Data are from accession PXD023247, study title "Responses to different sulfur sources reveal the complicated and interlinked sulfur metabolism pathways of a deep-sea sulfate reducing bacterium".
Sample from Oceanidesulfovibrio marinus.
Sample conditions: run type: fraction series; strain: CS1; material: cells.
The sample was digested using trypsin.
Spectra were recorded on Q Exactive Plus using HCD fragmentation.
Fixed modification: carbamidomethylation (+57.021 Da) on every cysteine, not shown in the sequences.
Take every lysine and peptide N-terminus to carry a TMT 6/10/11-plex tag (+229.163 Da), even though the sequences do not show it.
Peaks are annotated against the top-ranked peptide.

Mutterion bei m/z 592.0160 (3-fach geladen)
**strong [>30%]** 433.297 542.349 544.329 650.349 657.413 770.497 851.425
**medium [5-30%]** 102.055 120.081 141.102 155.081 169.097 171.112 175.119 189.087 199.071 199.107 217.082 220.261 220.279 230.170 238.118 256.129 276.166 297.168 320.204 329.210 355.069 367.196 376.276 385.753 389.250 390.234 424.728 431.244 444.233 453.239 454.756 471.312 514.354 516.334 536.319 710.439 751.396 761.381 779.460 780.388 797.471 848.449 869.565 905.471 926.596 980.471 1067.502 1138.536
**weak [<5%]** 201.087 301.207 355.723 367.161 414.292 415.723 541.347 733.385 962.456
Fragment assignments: 376.28 is y1 +K | 433.30 is y2 +G | 297.17 is y3^2 +C | 650.35 is y4 +G | 751.40 is y5 +T | 848.45 is y6 +P | 424.73 is y6^2 | 905.47 is y7 +G | 453.24 is y7^2 | 431.24 is b2 +SN | 544.33 is b3 +I | 657.41 is b4 +L | 770.50 is b5 +L | 869.57 is b6 +V | 733.39 is y5-H2O | 367.20 is y5-H2O^2 | 415.72 is y6-H2O^2 | 444.23 is y7-H2O^2 | 516.33 is a3 | 155.08 is internal GP | 171.11 is internal PT-CO | 199.11 is internal PT | 238.12 is internal GPT-H2O | 256.13 is internal GPT | 230.17 is cleaved tag
Leading candidate: SNILLVGPTGCGK (99%)
Molecular formula: C72[13C]8H138N18[15N]2O22S; Explained intensity: 51%; Cleavages seen: 11 of 12; Source protein: ATP-dependent Clp protease ATP-binding subunit ClpX (clpX, A0A6P1ZF81); Position in protein: 111-123; Protein's organism: Oceanidesulfovibrio marinus; Residues whose order the peaks leave open: S1-N2
Likely also present: ALGAPASEAEDFITR [z=3] - 175.12 is y1 | 276.17 is y2 | 389.25 is y3 | 414.29 is b2 | 471.31 is b3 | 536.32 is y4 | 542.35 is b4 | 710.44 is b6 | 780.39 is y6 | 797.47 is b7 | 851.43 is y7 | 980.47 is y8 | 1067.50 is y9 | 1138.54 is y10